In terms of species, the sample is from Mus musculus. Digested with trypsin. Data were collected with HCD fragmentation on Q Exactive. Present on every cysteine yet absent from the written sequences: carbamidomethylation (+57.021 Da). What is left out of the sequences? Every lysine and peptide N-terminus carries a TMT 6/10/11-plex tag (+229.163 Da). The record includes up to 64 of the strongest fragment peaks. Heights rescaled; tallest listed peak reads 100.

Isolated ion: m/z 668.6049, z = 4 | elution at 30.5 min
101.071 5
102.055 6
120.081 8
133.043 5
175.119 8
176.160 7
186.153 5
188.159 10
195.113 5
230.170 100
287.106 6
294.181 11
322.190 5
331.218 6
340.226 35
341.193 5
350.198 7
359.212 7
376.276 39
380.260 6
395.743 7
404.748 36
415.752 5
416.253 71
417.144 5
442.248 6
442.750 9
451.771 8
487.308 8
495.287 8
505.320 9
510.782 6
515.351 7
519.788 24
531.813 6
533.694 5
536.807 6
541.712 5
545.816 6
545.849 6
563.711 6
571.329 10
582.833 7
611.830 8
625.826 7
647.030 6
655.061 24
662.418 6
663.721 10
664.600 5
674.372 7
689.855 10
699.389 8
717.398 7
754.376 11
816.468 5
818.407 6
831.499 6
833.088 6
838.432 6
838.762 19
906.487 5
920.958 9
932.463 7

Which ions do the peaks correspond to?
m/z 101.07: imm. Q
m/z 102.06: imm. E
m/z 120.08: imm. F
m/z 133.04: imm. C(cam)
m/z 230.17: tag ion
m/z 331.22: a1
m/z 340.23: y3^2
m/z 359.21: b1
m/z 376.28: y1
m/z 395.74: y4-H2O^2
m/z 404.75: y4^2
m/z 416.25: b3^2
m/z 451.77: b4^2
m/z 495.29: b5^2
m/z 515.35: y2-NH3
m/z 536.81: b6-H2O^2
m/z 545.82: b6^2
m/z 582.83: y7^2
m/z 625.83: b7^2
m/z 662.42: y3-NH3
m/z 689.86: b8^2
m/z 754.38: b9^2
m/z 818.41: b10^2
m/z 831.50: b3
m/z 906.49: y5-NH3
m/z 920.96: y13^2
m/z 932.46: b12^2

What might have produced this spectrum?
EKDASTCQEQLDEFRK, confident, 99%